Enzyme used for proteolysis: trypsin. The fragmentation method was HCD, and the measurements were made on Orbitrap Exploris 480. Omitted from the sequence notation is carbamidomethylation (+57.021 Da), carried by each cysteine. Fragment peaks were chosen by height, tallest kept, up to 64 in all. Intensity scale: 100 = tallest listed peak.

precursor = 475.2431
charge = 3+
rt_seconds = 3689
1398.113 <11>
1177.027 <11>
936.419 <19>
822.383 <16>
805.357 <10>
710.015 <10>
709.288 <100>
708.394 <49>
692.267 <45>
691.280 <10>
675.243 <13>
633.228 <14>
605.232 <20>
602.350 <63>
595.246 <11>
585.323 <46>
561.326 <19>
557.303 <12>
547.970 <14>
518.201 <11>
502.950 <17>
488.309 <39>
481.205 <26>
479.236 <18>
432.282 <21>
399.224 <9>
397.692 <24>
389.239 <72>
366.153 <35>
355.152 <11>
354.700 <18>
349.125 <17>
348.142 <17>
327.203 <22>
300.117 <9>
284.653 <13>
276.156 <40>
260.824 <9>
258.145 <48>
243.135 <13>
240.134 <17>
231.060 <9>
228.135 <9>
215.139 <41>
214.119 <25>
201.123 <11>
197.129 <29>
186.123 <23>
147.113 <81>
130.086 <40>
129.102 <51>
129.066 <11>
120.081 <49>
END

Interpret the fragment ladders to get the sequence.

The precursor sits at m/z 475.2431 with charge 3+, so the neutral mass is 1422.707 Da.

Start at 19.018 (water plus a proton) and follow the y series from the C-terminus:
y1 147.113: +128.095 = K
y2 276.156: +129.043 = E
y3 389.239: +113.083 = L/I
y4 488.309: +99.070 = V
y5 602.350: +114.041 = N
Going from the last y ion to the whole peptide (MH+): 821.36 = a gap that this step does not resolve

The b series goes from the N-terminus, and its starting value is a proton (1.007):
b(n) 366.153: +365.146 = a gap that this step does not resolve
b(n) 479.236: +113.083 = L/I
b(n) 709.288: +230.052 = tentatively D + D
b(n) 822.383: +113.095 = L/I
b(n) 936.419: +114.036 = N

Together the steps give [365.146 Da]L[230.052 Da]LNVLEK, with each open stretch written as its mass. L = Leu or Ile.

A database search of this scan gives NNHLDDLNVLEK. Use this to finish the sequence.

365.146 = NNH (calculated 365.145)
230.052 = DD (calculated 230.054)
Total: 1422.710 Da calculated, 1422.707 Da from the precursor.

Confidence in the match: very high
Peak assignments:
129.102  y(1)-H2O+
130.086  y(1)-NH3+
147.113  y(1)+
186.123  internal NV-CO
214.119  internal NV
215.139  internal LE-CO
228.135  internal LN
231.060  internal DD
243.135  internal LE
258.145  y(2)-H2O+
276.156  y(2)+
327.203  internal LNV
348.142  b(3)-H2O+
349.125  b(3)-NH3+
355.152  b(6)++
366.153  b(3)+
389.239  y(3)+
479.236  b(4)+
481.205  internal HLDD
488.309  y(4)+
585.323  y(5)-NH3+
602.350  y(5)+
691.280  b(6)-H2O+
692.267  b(6)-NH3+
709.288  b(6)+
805.357  b(7)-NH3+
822.383  b(7)+
936.419  b(8)+